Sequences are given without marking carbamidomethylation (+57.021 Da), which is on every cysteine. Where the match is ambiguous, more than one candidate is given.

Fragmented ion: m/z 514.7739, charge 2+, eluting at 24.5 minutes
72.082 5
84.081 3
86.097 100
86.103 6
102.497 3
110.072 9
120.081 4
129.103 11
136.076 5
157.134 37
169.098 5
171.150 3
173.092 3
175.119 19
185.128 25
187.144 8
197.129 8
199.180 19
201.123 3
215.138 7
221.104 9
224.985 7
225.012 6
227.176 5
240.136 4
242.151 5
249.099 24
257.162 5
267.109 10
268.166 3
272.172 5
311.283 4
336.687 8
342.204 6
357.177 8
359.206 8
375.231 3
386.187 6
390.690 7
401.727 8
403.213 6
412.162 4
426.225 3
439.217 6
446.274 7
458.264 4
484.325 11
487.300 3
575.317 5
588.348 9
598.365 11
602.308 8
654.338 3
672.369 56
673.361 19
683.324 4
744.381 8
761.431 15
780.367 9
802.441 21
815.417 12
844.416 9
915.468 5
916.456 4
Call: LAGDPEATVR
Estimated probability: 0.99
Mods: none
Chemical formula: C43H73N13O16
Cleavages seen: 7 of 9
Observed mass: 1027.533 Da
Annotation:
72.08,imm. V
86.10,imm. L/I
157.13,a(2)
173.09,internal AT
175.12,y(1)
185.13,b(2)
201.12,internal TV
242.15,b(3)
257.16,y(2)-NH3
336.69,y(6)++
357.18,b(4)
375.23,y(3)
446.27,y(4)
575.32,y(5)
672.37,y(6)
844.42,y(8)

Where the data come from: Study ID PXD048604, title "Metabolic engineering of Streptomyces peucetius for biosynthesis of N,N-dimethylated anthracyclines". The sample under study is from Streptomyces peucetius subsp. caesius. Proteins were subjected to digestion with trypsin. Instrument = Q Exactive HF; fragmentation = HCD.